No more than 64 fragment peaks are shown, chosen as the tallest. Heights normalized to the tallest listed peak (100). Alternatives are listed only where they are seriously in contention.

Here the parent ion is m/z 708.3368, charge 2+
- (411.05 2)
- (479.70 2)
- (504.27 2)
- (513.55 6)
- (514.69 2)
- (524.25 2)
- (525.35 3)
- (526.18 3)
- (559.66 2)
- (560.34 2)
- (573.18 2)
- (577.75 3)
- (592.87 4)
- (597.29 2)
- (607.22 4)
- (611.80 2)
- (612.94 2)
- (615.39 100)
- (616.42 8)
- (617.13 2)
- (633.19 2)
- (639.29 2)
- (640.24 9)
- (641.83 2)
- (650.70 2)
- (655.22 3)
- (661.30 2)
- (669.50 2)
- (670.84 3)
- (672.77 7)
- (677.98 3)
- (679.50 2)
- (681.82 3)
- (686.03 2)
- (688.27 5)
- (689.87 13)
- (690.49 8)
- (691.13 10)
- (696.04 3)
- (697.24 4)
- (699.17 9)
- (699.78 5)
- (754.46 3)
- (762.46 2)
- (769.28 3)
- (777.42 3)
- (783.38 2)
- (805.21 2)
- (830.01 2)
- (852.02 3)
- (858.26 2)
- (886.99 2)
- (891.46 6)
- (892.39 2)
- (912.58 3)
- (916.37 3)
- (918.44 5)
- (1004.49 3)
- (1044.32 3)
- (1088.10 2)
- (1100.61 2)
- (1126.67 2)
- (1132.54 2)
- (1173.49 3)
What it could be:
1. GEPQIEEETLDR, confident
Modifications: none
Chemical formula: C58H94N16O25
Theoretical neutral mass: 1414.6576 Da
Precursor mass error: +1.0 ppm
Share of listed intensity explained: 41%
Bond coverage: 5 of 11
Protein match: Uncharacterized protein (KP509_07G019100, A0A8T2UCG8)
Protein positions: 1457-1468
Identified fragments: b5 = 525.35 | y10++ = 615.39 | precursor-H2O++ = 699.17 | y6 = 762.46 | y7 = 891.46 | y7 isotope = 892.39 | b8 = 912.58 | y8 = 1004.49

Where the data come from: Source species: Ceratopteris richardii. Conditions of this sample: run type: fraction series; material: frond extract; extract: native extract, size exclusion chromatography. The proteins had been digested by trypsin. The measurements were made on Orbitrap Fusion. Fragment m/z values are accurate only to about 0.5.